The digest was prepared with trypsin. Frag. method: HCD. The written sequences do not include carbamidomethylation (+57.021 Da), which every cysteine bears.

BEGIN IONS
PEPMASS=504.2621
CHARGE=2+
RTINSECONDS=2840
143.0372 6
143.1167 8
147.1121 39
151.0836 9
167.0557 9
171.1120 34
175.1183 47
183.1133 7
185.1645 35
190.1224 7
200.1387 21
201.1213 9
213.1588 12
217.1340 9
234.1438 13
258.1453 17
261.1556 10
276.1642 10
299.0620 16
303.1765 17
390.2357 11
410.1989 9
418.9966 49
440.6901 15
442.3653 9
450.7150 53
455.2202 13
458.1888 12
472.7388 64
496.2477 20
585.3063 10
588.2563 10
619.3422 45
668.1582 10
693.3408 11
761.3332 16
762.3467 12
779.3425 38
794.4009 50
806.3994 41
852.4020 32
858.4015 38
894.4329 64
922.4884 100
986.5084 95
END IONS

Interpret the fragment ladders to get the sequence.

For precursor m/z 504.2621 and charge 2+: neutral mass 1006.510 Da.

y ladder, starting at 19.018 for water plus a proton, read from the C-terminus:
y1 147.1121: +128.0943 = K
y2 234.1438: +87.0317 = S
y 390.2357: +156.0919 = a gap, perhaps R, or G + V
y 619.3422: +229.1065 = a gap, perhaps Q + T
y 894.4329: +275.0907 = a gap, perhaps M(+15.99) + Q
Spacing between the final y ion and MH+: 113.08 = L/I

b series, read from the N-terminus, starting from a proton (1.007):
b2 171.1120: +170.1047 = a gap, perhaps A + V, or G + L/I
b3 258.1453: +87.0333 = S

Given the precursor mass, the b ion at 171.1120 and the y ion at 894.4329 break bonds that are 57.02 apart: G
Given the precursor mass, the b ion at 258.1453 and the y ion at 619.3422 break bonds that are 131.04 apart: M

These singly charged ions give only part of the sequence: LGSM<gap 229.1065><gap 156.0919>SK. Read L as L or I.

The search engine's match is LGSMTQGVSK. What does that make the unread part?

229.1065 Da is TQ, whose residues add up to 229.106.
156.0919 Da is GV, whose residues add up to 156.090.
Peptide mass: 1006.512 Da (calculated).

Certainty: 0.99
Identified fragments: a2 = 143.1167, y1 = 147.1121, b2 = 171.1120, y2 = 234.1438, b3 = 258.1453, y4 = 390.2357, y8-H2O++ = 410.1989, y6 = 619.3422, y9 = 894.4329